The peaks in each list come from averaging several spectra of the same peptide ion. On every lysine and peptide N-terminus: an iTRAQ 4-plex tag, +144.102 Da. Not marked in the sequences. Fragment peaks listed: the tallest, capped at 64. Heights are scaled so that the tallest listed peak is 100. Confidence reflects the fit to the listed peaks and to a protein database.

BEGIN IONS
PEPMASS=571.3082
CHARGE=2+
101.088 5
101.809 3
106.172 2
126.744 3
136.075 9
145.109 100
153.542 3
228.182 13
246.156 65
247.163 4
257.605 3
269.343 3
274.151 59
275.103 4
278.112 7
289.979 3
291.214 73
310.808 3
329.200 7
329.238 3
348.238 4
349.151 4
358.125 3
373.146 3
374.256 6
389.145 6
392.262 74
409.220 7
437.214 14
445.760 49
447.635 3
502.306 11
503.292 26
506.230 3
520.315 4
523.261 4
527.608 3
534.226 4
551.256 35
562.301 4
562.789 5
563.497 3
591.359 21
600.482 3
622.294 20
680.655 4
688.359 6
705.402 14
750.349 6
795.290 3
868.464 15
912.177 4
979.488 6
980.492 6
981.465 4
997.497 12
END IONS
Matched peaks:
imm Y 136.075
intact tag 145.109
a1 246.156
a1 iso1 247.163
b1 274.151
int. YN 278.112
y1 291.214
int. YNA 349.151
y2-H2O 374.256
y2 392.262
a2 409.220
b2 437.214
y3-H2O 502.306
y3-NH3 503.292
y3 520.315
a3 523.261
b3-NH3 534.226
b3 551.256
precursor-H2O++ 562.301
precursor-NH3++ 562.789
y4 591.359
b4 622.294
y5 705.402
b5 750.349
y6 868.464
ID: EYNAQTK
Estimated probability: 99%
Could also be: none close
Elemental formula: C44[13C]6H80N12[15N]2O16 | Calculated mass: 1140.6019 Da | Source protein: Plastidial pyruvate kinase 2 (PKP2, Q9FLW9) | Protein's organism: Arabidopsis thaliana | Order taken from the database: none

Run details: The sample under study is from Arabidopsis thaliana. Ion dissociation was performed by HCD.